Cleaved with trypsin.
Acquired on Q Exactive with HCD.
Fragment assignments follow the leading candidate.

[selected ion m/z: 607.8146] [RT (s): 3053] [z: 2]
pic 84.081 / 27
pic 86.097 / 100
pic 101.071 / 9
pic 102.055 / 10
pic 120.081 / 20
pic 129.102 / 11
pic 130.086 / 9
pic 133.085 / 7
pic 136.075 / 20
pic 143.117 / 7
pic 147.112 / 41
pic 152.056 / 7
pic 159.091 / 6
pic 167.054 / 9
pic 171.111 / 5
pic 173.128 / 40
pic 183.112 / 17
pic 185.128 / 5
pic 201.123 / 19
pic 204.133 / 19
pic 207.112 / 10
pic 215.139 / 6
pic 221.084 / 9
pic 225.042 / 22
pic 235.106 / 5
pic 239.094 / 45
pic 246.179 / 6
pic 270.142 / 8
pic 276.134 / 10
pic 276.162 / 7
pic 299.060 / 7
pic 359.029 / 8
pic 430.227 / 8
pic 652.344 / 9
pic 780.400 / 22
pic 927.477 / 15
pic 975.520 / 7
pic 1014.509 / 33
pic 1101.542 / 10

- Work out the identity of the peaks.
  147.112 = y_1 +K | 246.179 = y_2 +V | 652.344 = y_5 +FQM | 780.400 = y_6 +Q | 927.477 = y_7 +F | 1014.509 = y_8 +S | 1101.542 = y_9 +S | 201.123 = b_2 +LS | 129.102 = y_1-H2O | 130.086 = y_1-NH3 | 183.112 = b_2-H2O | 270.142 = b_3-H2O | 173.128 = a_2 | 207.112 = internal-SF-CO | 235.106 = internal-SF | 276.134 = internal-FQ | 84.081 = immonium K-NH3 | 86.097 = immonium L/I | 101.071 = immonium Q | 120.081 = immonium F

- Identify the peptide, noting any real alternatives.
  LSSFQFQMVK [secure, 99%]

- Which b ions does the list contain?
  b2.

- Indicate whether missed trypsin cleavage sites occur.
  No site was missed.

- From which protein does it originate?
  25S rRNA (cytosine(2278)-C(5))-methyltransferase (RCM1, P53972), residues 379 to 388.

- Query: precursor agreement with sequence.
  The m/z should be 607.8155 in theory, so the error is -1.5 ppm.